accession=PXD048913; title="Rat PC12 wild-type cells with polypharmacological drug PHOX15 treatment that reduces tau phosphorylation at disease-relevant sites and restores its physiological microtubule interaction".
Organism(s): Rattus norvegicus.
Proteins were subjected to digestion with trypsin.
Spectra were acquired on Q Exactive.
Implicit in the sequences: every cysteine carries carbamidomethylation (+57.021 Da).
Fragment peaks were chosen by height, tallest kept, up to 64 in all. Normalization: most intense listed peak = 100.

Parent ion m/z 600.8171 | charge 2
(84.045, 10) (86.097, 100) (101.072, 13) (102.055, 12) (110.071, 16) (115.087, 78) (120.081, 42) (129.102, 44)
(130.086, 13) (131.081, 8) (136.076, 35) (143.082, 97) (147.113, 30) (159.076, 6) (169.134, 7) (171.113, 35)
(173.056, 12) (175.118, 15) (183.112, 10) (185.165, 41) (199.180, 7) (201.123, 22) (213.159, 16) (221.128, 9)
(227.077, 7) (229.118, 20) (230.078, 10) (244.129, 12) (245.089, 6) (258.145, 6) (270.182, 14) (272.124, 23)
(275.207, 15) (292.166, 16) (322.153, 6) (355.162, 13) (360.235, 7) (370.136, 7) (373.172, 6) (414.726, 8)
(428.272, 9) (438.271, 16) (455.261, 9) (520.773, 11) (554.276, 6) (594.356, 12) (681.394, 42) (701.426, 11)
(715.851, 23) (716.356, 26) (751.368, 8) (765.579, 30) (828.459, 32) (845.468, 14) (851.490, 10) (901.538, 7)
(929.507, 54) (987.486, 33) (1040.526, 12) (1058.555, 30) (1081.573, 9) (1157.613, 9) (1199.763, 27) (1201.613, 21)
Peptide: [+43.0058]-VETFSGVYKK
Conf.: fairly confident, 90%
Modifications: carbamylation on the N-terminus | Chemical formula: C55H85N13O17 | Matched intensity: 49% | Cleavages seen: 8 of 9 | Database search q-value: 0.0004
Peak annotations: Imm-E-H2O at 84.045, Imm-E at 102.055, a1 at 115.087, Imm-F at 120.081, y1-H2O at 129.102, y1-NH3 at 130.086, Imm-Y at 136.076, b1 at 143.082, y1 at 147.113, a2 at 244.129, b2 at 272.124, y2 at 275.207, internal YK at 292.166, b3-H2O at 355.162, b3 at 373.172, y3 at 438.271, y9-H2O++ at 520.773, y5 at 594.356, y6 at 681.394, y7 at 828.459, y8 at 929.507, y9 at 1058.555